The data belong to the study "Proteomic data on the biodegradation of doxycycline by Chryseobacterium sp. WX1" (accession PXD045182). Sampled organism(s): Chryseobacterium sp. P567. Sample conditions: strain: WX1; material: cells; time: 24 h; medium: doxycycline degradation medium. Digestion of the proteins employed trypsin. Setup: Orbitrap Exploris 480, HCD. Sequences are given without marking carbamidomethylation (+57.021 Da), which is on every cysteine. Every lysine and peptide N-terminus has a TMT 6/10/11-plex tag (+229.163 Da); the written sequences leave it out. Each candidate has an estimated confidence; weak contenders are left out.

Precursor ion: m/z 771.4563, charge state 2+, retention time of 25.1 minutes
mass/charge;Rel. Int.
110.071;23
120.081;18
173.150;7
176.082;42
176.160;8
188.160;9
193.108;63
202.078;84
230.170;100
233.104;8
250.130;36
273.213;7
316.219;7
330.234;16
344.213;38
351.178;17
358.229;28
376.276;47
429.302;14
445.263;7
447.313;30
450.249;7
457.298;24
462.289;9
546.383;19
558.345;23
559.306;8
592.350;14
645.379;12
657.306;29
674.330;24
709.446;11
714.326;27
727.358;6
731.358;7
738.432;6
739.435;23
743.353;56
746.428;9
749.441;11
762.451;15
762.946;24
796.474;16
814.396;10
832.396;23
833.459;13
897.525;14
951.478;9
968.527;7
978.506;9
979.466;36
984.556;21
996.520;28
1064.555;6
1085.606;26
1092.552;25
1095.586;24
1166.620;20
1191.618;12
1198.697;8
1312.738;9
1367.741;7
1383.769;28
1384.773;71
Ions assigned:
ion	m/z
y1 +K	376.276
y2 +A	447.313
y3 +V	546.383
y4 +Y	709.446
y5 +S	796.474
y6 +T	897.525
y7 +S	984.556
y8 +T	1085.606
y9 +L	1198.697
b1 +N	344.213
b2 +L	457.298
b3 +T	558.345
b4 +S	645.379
b5 +T	746.428
b6 +S	833.459
b7 +Y	996.520
b8 +V	1095.586
b9 +A	1166.620
b7-H2O	978.506
a1	316.219
a2	429.302
a7	968.527
precursor-H2O²⁺	762.451
whole tag	230.170
precursor-H2O²⁺ M+1	762.946
Possible sequences: {"NLTSTSYVAK": "90%"}
Modifications: only the fixed ones; Calculated monoisotopic mass: 1540.8867 Da; Precursor mass error: +7.4 ppm; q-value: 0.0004; Protein: Large ribosomal subunit protein bL35 (rpmI, A0A411DN25); Protein positions: 43-52